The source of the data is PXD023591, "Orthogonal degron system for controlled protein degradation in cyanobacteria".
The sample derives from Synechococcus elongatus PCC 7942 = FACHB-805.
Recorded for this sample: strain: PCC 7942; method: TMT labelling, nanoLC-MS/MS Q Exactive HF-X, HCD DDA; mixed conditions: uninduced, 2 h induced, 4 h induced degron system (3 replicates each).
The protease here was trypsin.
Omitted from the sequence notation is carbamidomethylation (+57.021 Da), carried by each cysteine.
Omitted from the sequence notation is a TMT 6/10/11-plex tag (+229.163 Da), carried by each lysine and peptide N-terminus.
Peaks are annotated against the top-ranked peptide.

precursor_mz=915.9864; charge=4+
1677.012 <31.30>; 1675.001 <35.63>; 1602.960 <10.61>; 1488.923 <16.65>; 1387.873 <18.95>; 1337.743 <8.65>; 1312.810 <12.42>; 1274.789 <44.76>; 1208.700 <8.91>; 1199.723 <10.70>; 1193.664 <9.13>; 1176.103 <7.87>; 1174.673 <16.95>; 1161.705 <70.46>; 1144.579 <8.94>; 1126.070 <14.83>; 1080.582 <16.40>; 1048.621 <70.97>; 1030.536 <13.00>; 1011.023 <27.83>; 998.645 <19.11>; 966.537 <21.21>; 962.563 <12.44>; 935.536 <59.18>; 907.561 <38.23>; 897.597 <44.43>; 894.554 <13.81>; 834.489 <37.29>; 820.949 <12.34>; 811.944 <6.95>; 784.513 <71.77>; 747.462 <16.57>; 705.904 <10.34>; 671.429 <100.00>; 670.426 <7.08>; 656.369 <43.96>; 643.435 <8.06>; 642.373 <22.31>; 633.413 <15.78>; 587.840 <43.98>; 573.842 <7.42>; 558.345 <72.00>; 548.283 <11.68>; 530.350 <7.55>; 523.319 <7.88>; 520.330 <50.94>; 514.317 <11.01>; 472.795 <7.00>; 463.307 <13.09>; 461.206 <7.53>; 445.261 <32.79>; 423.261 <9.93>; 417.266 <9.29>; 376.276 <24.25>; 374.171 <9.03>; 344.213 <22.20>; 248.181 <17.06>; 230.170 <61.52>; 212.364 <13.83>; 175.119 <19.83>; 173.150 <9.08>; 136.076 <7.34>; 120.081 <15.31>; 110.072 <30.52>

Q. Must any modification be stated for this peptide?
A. Negative.

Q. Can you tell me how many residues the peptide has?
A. The peptide has 24 residues.

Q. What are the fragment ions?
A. 175.119 y1, 548.283 y4, 962.563 y6, 1208.700 y8, 1337.743 y9, 1011.023 y14^2, 1126.070 y16^2, 423.261 b3^2, 472.795 b4^2, 523.319 b5^2, 1174.673 b6, 587.840 b6^2, 656.369 b7^2, 705.904 b8^2, 820.949 b10^2, 514.317 b5-H2O^2, 811.944 b10-H2O^2, 374.171 internal EPF, 110.072 imm H, 120.081 imm F, 136.076 imm Y, 230.170 whole tag

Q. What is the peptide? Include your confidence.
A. KEEVTEHVTEPFEYFEFVGKPFER
Certainty: very strong
Likely also present: NTLIILTSNIGSK/2 at m/z 916.57, with 376.276 y1, 445.261 b2, 463.307 y2, 520.330 y3, 558.345 b3, 633.413 y4, 671.429 b4, 747.462 y5, 784.513 b5, 834.489 y6, 897.597 b6, 935.536 y7, 998.645 b7, 1048.621 y8, 1161.705 y9, 1199.723 b9, 1274.789 y10, 1312.810 b10, 1387.873 y11, 1488.923 y12